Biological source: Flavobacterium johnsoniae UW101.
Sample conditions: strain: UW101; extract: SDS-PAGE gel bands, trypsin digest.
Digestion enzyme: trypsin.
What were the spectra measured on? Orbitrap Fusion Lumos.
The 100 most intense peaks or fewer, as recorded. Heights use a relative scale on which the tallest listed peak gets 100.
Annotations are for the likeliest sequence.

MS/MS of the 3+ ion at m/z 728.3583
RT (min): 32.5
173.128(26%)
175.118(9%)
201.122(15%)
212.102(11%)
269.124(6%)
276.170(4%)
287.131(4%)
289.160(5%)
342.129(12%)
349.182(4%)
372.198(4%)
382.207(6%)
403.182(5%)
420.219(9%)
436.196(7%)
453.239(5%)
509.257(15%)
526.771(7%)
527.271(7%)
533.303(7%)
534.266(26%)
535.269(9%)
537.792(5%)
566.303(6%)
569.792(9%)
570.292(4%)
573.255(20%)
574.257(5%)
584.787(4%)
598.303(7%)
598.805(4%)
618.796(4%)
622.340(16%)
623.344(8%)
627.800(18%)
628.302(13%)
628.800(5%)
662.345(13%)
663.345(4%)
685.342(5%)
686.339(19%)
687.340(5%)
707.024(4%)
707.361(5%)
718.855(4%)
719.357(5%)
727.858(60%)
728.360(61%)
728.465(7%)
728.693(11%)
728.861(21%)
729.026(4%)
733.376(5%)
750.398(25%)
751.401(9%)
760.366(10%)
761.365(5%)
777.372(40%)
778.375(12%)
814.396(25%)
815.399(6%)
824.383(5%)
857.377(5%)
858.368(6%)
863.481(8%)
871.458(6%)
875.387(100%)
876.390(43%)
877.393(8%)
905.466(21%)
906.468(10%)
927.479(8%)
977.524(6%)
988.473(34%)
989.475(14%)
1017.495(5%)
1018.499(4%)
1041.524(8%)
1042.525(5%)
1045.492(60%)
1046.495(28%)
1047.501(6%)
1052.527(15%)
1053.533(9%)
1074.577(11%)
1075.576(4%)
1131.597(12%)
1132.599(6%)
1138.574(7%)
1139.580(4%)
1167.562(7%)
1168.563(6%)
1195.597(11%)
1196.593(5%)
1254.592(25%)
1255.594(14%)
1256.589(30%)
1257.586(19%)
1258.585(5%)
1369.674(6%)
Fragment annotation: 875.387 -> b7+; 728.360 -> prec+++; 1045.492 -> b9+; 876.390 -> b7+ isotope; 988.473 -> b8+; 1256.589 -> b11+; 1046.495 -> b9+ isotope; 534.266 -> b4+; 750.398 -> y6-CH4SO+; 814.396 -> y6+; 573.255 -> y4+; 1257.586 -> b11+ isotope; 686.339 -> y5+; 622.340 -> y5-CH4SO+; 509.257 -> y4-CH4SO+; 989.475 -> b8+ isotope; 342.129 -> internal PED; 1131.597 -> y10-CH4SO+; 1074.577 -> y9-CH4SO+; 728.693 -> prec+++ isotope; 1195.597 -> y10+; 212.102 -> internal PN; 760.366 -> b6+; 569.792 -> y9++; 751.401 -> y6-CH4SO+ isotope; 175.118 -> y1+; 535.269 -> b4+ isotope; 623.344 -> y5-CH4SO+ isotope; 877.393 -> b7+ 2nd isotope; 927.479 -> y7+; 863.481 -> y7-CH4SO+; 1041.524 -> y8+; 436.196 -> y3+; 598.303 -> y10++; 1138.574 -> y9+; 858.368 -> b7-NH3+; 1047.501 -> b9+ 2nd isotope; 815.399 -> y6+ isotope; 1132.599 -> y10-CH4SO+ isotope; 977.524 -> y8-CH4SO+; 382.207 -> internal IGPN; 1369.674 -> b12+; 269.124 -> internal GPN; 566.303 -> y10-CH4SO++; 574.257 -> y4+ isotope; 1258.585 -> b11+ 2nd isotope; 707.361 -> prec-CH4SO+++ isotope; 537.792 -> y9-CH4SO++; 289.160 -> y2+; 857.377 -> b7-H2O+; 687.340 -> y5+ isotope; 1017.495 -> a9+; 1196.593 -> y10+ isotope; 761.365 -> b6+ isotope; 685.342 -> b12++; 1042.525 -> y8+ isotope; 1075.576 -> y9-CH4SO+ isotope; 707.024 -> prec-CH4SO+++; 598.805 -> y10++ isotope; 287.131 -> y4++; 570.292 -> y9++ isotope; 729.026 -> prec+++ 2nd isotope; 1018.499 -> a9+ isotope; 1139.580 -> y9+ isotope; 372.198 -> y3-CH4SO+
Shortlist:
- RTFEPEDIGPNIQLHM[+15.9949]NR [0.99]
PTMs: oxidation on M16
Molecular formula: C93H147N29O30S
Theoretical neutral mass: 2182.0589 Da
Mass error: -2.7 ppm
Share of listed intensity explained: 67%
Backbone bonds with an ion: 13 of 17
Species: Flavobacterium johnsoniae
Order taken from the database: R1-E4, P5-E6
Probably co-isolated: SLSDFKDEIASSR, charge 2, m/z 727.86; its peaks: 201.122 -> b2+; 349.182 -> y3+; 403.182 -> b4+; 420.219 -> y4+; 533.303 -> y5+; 662.345 -> y6+; 777.372 -> y7+; 905.466 -> y8+; 1167.562 -> y10+; 1254.592 -> y11+